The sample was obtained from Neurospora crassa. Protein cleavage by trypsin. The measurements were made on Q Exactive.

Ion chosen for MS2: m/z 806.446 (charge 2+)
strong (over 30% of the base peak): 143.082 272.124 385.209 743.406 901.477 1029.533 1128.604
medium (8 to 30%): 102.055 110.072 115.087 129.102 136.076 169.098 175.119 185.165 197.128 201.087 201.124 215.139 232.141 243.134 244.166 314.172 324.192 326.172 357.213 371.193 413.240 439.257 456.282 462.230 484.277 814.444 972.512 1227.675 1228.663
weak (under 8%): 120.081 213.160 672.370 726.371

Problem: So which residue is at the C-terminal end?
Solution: Arginine, R.

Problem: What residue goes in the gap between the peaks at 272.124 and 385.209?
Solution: They sit 113.085 apart, and that matches leucine or isoleucine (L/I) (residue mass 113.084).

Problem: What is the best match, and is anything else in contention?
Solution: AAELVVGASAPAITEGR, probability 90%

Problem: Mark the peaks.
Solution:
- immonium E, 102.055
- a2, 115.087
- b2, 143.082
- int. AP, 169.098
- y1, 175.119
- int. LV-CO, 185.165
- int. IT-H2O, 197.128
- int. AE, 201.087
- int. LV, 213.160
- int. IT, 215.139
- y2, 232.141
- int. EL, 243.134
- b3, 272.124
- int. AEL, 314.172
- a4, 357.213
- b4, 385.209
- int. AELV, 413.240
- a5, 456.282
- y4, 462.230
- b5, 484.277
- y7, 743.406
- y8, 814.444
- y9, 901.477
- y10, 972.512
- y11, 1029.533
- y12, 1128.604
- y13, 1227.675

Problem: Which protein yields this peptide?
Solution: Aspartate aminotransferase (NCU07941, Q7S9X7), residues 148 to 164.